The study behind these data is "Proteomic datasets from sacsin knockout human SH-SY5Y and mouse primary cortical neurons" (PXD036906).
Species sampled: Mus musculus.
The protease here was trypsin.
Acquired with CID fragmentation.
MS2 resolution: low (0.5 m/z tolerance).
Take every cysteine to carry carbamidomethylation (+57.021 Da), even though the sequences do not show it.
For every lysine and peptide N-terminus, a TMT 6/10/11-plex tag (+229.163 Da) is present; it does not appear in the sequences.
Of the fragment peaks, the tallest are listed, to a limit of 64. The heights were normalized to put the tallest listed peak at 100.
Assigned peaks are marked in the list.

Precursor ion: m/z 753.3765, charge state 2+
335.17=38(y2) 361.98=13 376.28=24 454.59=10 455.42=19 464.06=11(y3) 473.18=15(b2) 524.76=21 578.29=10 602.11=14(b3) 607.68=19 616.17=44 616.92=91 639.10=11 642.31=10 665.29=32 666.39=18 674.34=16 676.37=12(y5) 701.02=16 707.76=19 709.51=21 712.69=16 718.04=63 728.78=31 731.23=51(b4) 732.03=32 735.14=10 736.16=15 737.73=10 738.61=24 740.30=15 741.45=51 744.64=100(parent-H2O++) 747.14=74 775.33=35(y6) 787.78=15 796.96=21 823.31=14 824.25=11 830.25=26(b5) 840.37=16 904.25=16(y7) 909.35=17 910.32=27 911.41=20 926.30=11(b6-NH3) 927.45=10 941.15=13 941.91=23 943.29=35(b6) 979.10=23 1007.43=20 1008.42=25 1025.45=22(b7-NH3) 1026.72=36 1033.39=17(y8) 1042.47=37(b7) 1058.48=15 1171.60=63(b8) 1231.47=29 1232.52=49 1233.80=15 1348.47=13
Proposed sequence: NEEEVLVECR
ID confidence: secure, 99%
Modified residues: only the fixed ones | Chemical formula: C59[13C]4H105N16[15N]O23S | Source protein: Amyloid beta precursor protein binding family B member 2 (Apbb2, Q9DBR4) | Protein positions: 646-655 | Protein's organism: Mus musculus